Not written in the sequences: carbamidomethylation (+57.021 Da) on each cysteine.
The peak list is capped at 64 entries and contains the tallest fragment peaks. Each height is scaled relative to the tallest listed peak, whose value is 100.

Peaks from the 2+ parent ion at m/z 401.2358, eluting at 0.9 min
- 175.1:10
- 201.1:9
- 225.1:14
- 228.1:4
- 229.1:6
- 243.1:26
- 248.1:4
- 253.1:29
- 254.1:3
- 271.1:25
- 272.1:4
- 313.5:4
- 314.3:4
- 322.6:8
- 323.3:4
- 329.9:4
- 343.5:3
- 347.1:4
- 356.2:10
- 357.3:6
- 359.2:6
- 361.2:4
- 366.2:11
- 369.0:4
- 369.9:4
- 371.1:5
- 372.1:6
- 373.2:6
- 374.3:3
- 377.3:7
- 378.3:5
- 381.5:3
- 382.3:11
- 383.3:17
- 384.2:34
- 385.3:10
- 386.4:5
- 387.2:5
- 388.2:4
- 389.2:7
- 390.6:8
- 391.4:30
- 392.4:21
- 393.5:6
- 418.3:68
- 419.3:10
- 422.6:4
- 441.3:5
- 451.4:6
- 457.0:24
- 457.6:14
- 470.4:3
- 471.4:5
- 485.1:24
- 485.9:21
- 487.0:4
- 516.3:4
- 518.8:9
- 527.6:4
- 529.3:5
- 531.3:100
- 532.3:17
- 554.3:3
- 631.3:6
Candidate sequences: {"(ac)-DLLGITK": "likely"}
Fragment annotation:
ion	m/z
a2	243.1
y2	248.1
b2-H2O	253.1
b2	271.1
a3	356.2
y3	361.2
b3-H2O	366.2
b3	384.2
b3 isotope	385.3
y4	418.3
y4 isotope	419.3
b4	441.3
y5	531.3
y5 isotope	532.3
b5	554.3

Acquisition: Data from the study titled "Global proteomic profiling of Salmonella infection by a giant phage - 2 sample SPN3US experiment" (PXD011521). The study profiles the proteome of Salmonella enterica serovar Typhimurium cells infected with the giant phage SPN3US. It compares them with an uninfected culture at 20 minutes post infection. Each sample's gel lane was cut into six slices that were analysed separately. Proteolytic enzyme: trypsin. These spectra were measured on LTQ Orbitrap Velos. Fragment m/z values are accurate only to about 0.5.